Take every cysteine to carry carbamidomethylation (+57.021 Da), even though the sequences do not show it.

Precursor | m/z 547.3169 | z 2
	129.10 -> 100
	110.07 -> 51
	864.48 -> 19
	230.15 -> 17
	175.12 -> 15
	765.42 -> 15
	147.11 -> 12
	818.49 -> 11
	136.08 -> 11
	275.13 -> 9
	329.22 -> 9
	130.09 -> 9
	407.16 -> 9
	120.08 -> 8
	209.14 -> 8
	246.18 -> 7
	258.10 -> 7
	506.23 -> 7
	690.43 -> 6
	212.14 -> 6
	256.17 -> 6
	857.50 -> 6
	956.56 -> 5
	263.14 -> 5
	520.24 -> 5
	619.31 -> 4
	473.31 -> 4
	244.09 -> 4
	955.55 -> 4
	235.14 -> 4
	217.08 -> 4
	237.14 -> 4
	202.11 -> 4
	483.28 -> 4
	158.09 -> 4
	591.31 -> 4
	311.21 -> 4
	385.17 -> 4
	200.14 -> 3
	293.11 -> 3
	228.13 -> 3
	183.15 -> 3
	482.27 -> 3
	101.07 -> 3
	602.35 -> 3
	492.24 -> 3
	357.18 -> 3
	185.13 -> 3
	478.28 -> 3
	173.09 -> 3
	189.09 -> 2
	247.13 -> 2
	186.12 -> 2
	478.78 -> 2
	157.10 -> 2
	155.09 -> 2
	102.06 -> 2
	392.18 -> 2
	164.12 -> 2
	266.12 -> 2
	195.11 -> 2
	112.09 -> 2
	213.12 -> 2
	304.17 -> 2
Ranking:
* TKVYENIVK 0.99
PTMs: none | Molecular formula: C50H84N12O15 | Intensity explained: 51% | Bond coverage: 6 of 8 | Protein match: DNA-directed RNA polymerase subunit beta (rpoB, Q7WRD9) | Organism: Bordetella bronchiseptica | Residues the ladder does not order: T1-K2, N6-I7
Assigned peaks: y1+ = 147.11, y2+ = 246.18, y4+ = 473.31, y5+ = 602.35, y6+ = 765.42, y7+ = 864.48, b2+ = 230.15, b3+ = 329.22, y1-H2O+ = 129.10, y1-NH3+ = 130.09, b2-H2O+ = 212.14, b2-NH3+ = 213.12, b3-H2O+ = 311.21, ENI internal = 357.18, VYE internal = 392.18, YEN internal = 407.16, VYEN internal = 506.23, YENI internal = 520.24, E immonium = 102.06, Y immonium = 136.08

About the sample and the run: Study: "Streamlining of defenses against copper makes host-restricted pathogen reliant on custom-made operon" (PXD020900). The sample was obtained from Bordetella bronchiseptica. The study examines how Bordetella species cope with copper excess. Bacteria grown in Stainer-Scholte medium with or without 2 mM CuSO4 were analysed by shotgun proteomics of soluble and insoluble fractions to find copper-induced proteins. Sample conditions: material: cells; medium: Stainer-Scholte medium. Digestion: trypsin. Measured on Q Exactive.